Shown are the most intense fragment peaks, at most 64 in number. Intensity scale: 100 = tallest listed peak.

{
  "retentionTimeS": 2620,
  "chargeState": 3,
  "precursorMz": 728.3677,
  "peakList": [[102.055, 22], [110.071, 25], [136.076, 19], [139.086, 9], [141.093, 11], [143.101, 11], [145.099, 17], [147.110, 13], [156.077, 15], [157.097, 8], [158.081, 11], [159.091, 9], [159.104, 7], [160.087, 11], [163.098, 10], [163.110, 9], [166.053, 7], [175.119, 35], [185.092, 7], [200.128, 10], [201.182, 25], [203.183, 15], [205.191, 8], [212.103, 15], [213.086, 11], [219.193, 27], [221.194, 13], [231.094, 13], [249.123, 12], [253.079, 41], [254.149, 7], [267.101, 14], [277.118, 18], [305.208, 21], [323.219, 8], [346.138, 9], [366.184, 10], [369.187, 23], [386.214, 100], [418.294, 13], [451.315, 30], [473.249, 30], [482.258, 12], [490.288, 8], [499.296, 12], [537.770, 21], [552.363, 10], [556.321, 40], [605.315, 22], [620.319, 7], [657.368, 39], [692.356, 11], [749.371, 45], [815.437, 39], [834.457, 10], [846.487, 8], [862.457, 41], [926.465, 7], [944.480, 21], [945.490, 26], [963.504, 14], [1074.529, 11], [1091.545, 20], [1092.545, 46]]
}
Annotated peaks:
y1 +R	175.119
y3 +PN	386.214
y4 +I	499.296
y5 +G	556.321
y6 +T	657.368
y8 +SA	815.437
y9 +E	944.480
y10 +F	1091.545
b3 +[iTRAQ8plex]-GGA	490.288
b4 +D	605.315
b5 +S	692.356
b6 +G	749.371
b7 +L	862.457
b8 +T	963.504
b9 +E	1092.545
y3-NH3	369.187
y9-H2O	926.465
y10-NH3 2+	537.770
b8-H2O	945.490
b9-H2O	1074.529
a7	834.457
internal PN	212.103
internal EF-CO	249.123
internal EF	277.118
E immonium	102.055
Possible identities: {"[iTRAQ8plex]-GGADSGLTEFESATGIPNR": "99%"}
Mods: an iTRAQ 8-plex tag on the N-terminus
Monoisotopic mass: 2182.0809 Da
Precursor mass error: +0.2 ppm
Neutral mass: 2182.081 Da
Termini: one end was not made by the enzyme

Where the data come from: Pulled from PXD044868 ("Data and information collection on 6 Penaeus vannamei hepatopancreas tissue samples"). Sample origin: Penaeus vannamei. Sample details: material: hepatopancreas; treatment: white spot syndrome virus infection; time: 12 h post infection. Proteins were cut into peptides with trypsin. Analysis was carried out on Q Exactive HF.